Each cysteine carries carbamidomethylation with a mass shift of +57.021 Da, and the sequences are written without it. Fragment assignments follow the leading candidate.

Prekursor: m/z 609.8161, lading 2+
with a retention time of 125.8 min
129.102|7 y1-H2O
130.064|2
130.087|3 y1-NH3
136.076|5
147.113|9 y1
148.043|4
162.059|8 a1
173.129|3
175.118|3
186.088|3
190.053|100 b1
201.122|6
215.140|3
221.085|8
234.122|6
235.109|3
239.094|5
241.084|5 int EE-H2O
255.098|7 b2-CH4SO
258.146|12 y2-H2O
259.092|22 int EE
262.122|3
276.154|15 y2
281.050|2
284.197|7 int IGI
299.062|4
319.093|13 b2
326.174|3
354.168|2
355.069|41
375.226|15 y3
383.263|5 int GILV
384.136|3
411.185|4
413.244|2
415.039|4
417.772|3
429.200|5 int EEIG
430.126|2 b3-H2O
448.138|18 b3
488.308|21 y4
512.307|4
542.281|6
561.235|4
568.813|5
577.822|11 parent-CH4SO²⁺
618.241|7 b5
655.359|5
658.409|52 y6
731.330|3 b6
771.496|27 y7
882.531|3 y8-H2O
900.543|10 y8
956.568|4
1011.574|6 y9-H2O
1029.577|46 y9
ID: (ac)-M(ox)EEIGILVEK (confidence 99%)
Modified residues: acetylation on the N-terminus and oxidation on M1
Chemical formula: C53H91N11O19S
Calculated monoisotopic mass: 1217.6213 Da
Precursor mass error: -3.0 ppm
Intensity explained: 74%
Cleavages seen: 9 of 9
Residues the ladder does not order: none

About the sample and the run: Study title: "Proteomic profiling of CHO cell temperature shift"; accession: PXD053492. The sample was taken from Cricetulus griseus. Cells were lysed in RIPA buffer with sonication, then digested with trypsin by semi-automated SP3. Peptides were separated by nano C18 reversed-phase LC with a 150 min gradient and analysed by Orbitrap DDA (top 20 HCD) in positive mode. The sample: strain: CHO-K1 (monoclonal antibody producing); material: cells; medium: SFM-II; treatment: 37 °C (no shift). The peptides result from digestion with trypsin. Fragmentation: HCD; instrument: Orbitrap Eclipse.